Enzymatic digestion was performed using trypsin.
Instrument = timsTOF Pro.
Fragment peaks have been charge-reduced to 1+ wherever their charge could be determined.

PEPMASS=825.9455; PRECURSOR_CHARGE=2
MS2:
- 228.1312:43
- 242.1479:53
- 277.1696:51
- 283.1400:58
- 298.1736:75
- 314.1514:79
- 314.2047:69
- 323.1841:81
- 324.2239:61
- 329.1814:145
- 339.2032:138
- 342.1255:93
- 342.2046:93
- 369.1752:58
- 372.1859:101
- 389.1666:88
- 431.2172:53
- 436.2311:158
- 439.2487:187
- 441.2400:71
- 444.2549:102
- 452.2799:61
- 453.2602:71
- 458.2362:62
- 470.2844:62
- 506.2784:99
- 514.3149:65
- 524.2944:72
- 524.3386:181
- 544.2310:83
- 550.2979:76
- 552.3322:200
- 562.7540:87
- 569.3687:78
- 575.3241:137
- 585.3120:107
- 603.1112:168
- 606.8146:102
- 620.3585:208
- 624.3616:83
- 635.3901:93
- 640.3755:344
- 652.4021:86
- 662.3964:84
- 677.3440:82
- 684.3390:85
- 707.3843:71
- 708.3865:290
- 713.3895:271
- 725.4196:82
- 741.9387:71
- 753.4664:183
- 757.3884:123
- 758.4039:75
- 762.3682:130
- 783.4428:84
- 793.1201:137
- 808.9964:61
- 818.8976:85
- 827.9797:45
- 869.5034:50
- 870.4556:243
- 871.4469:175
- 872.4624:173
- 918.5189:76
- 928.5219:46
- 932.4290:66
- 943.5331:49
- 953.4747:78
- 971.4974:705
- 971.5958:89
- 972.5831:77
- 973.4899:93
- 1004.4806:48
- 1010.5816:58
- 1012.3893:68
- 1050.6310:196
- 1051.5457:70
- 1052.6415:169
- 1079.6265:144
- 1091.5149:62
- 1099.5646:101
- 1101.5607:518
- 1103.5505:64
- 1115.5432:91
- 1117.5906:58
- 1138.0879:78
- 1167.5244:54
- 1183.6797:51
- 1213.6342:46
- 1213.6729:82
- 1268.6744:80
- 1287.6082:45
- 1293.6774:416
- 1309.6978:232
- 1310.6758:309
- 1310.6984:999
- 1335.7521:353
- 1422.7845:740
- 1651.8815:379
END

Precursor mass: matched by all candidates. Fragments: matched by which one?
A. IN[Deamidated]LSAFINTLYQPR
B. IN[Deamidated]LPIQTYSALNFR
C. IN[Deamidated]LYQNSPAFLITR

Answer: B, IN[Deamidated]LPIQTYSALNFR. In terms of matched b and y ions, the counts are 3 for A, 12 for B and 3 for C.

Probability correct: 95%
Assigned peaks:
* 314.20 = a3
* 339.20 = int. PIQ
* 342.20 = b3
* 436.23 = y3
* 439.25 = b4
* 552.33 = b5
* 606.81 = y10++
* 620.36 = y5
* 662.40 = b6-H2O
* 707.38 = y6
* 870.46 = y7
* 953.47 = y8-H2O
* 971.50 = y8
* 1099.56 = y9
* 1309.70 = y11
* 1422.78 = y12